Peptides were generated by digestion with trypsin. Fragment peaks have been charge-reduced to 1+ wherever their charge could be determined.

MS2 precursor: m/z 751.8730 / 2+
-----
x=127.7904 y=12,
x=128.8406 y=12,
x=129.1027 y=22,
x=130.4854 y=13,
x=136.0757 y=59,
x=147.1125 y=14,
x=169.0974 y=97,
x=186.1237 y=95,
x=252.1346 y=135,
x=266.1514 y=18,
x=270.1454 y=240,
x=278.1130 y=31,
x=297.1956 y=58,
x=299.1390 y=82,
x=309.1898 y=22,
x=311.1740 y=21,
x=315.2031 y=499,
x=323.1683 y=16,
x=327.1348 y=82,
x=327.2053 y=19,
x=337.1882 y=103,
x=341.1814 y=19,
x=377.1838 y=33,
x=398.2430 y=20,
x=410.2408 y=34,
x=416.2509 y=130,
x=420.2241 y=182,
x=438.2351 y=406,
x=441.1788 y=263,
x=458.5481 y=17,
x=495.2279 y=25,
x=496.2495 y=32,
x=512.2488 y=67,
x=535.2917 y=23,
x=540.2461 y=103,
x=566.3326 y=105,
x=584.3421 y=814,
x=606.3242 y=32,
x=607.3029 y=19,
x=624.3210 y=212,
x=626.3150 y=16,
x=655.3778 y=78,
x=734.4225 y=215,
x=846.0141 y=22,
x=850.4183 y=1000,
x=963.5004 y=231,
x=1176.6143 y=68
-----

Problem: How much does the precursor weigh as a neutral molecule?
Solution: 1501.731 Da, which is the difference m/z − 1.00728 multiplied by 2.

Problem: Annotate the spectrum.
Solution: y5 = 624.3210; y6^2 = 377.1838; y7 = 850.4183; y8 = 963.5004; y10 = 1176.6143; b2 = 327.1348; b3 = 441.1788; b4 = 540.2461; a2 = 299.1390; a4 = 512.2488; int NVI = 327.2053; imm. Y = 136.0757

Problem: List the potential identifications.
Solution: YYNVIPEPQHSR
Confidence in the match: 99%
Close rivals: -

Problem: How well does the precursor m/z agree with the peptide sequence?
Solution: Theory gives m/z 751.8730; the error is then 0.0 ppm.

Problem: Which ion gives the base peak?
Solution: Peak at m/z 850.4183, assigned y7: the last 7 residues (PEPQHSR), charge 1+.

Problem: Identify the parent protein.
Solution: Large ribosomal subunit protein bL27m (LOC113507739, A0A7E5X270, Trichoplusia ni), residues 121 to 132.

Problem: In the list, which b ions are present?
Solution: b2, b3 and b4.